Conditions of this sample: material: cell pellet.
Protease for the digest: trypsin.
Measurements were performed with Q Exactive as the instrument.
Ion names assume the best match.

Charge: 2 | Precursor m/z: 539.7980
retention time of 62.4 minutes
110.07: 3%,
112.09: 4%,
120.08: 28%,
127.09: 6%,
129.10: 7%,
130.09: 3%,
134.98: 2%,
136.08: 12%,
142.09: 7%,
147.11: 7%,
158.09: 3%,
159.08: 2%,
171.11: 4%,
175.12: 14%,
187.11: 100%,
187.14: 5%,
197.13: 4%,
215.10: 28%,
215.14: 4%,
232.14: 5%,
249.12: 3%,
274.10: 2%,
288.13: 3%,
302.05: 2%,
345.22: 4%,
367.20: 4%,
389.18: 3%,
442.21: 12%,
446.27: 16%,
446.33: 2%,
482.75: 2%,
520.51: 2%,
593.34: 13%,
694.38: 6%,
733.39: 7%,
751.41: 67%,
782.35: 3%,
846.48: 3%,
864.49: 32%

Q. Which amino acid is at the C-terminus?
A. R (arginine).

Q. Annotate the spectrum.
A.
| m/z | ion |
|---|---|
| 175.12 | y_1 |
| 232.14 | y_2 |
| 345.22 | y_3 |
| 446.27 | y_4 |
| 593.34 | y_5 |
| 694.38 | y_6 |
| 751.41 | y_7 |
| 864.49 | y_8 |
| 215.10 | b_2 |
| 158.09 | y_1-NH3 |
| 733.39 | y_7-H2O |
| 846.48 | y_8-H2O |
| 187.11 | a_2 |
| 159.08 | int. GT |
| 171.11 | int. LG |
| 187.14 | int. TI-CO |
| 197.13 | int. TI-H2O |
| 215.14 | int. TI |
| 249.12 | int. TF |
| 112.09 | imm R-NH3 |
| 120.08 | imm F |

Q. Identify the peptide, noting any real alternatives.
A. DVLGTFTIGR
Confidence in the match: firm, 99%
Other contenders: nothing close

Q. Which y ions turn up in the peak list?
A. y1, y2, y3, y4, y5, y6, y7 and y8.

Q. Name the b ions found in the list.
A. b2.

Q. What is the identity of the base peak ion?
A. The ion a_2 gives the peak at m/z 187.11; it corresponds to the first 2 residues (DV), charge 1+, minus CO.